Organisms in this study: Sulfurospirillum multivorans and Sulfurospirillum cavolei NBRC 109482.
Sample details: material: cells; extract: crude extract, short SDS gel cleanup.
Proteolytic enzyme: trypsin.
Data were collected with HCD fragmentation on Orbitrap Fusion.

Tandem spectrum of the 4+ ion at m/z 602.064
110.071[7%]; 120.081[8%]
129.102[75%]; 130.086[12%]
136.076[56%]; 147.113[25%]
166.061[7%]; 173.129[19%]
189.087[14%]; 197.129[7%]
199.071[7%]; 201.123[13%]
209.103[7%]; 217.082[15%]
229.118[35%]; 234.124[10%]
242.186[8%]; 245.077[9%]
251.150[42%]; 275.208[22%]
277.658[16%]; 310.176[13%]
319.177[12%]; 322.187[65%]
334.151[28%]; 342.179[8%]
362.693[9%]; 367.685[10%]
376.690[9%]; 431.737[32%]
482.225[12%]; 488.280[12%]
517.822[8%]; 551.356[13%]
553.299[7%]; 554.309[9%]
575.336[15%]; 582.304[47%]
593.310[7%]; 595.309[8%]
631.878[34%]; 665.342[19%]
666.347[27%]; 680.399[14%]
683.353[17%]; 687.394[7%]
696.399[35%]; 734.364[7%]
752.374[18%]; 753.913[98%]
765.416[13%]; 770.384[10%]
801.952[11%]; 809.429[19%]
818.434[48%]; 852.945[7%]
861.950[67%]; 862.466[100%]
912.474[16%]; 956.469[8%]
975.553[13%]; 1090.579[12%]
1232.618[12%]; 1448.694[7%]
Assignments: 147.113 [y1] | 275.208 [y2] | 551.356 [y4] | 680.399 [y5] | 517.822 [y8^2] | 575.336 [y9^2] | 631.878 [y10^2] | 696.399 [y11^2] | 753.913 [y12^2] | 818.434 [y13^2] | 861.950 [y14^2] | 912.474 [y15^2] | 251.150 [b2] | 322.187 [b3] | 582.304 [b5] | 683.353 [b6] | 342.179 [b6^2] | 770.384 [b7] | 129.102 [y1-H2O] | 130.086 [y1-NH3] | 687.394 [y11-H2O^2] | 809.429 [y13-H2O^2] | 852.945 [y14-H2O^2] | 665.342 [b6-H2O] | 752.374 [b7-H2O] | 376.690 [b7-H2O^2] | 554.309 [a5] | 189.087 [internal-TS] | 199.071 [internal-SE-H2O] | 201.123 [internal-ID-CO] | 209.103 [internal-HA] | 217.082 [internal-SE] | 229.118 [internal-ID] | 242.186 [internal-LK] | 245.077 [internal-ED] | 110.071 [Imm-H] | 136.076 [Imm-Y]
Match: LHAPYTSEDEIDRVVEYLKK (99%)
Monoisotopic mass: 2404.2274 Da
Matched intensity: 68%
Bonds covered: 14 of 19
Species: Sulfurospirillum multivorans
Precursor neutral mass: 2404.227 Da
Residues the ladder does not order: L1-H2, P4-Y5, R13-V15, Y17-L18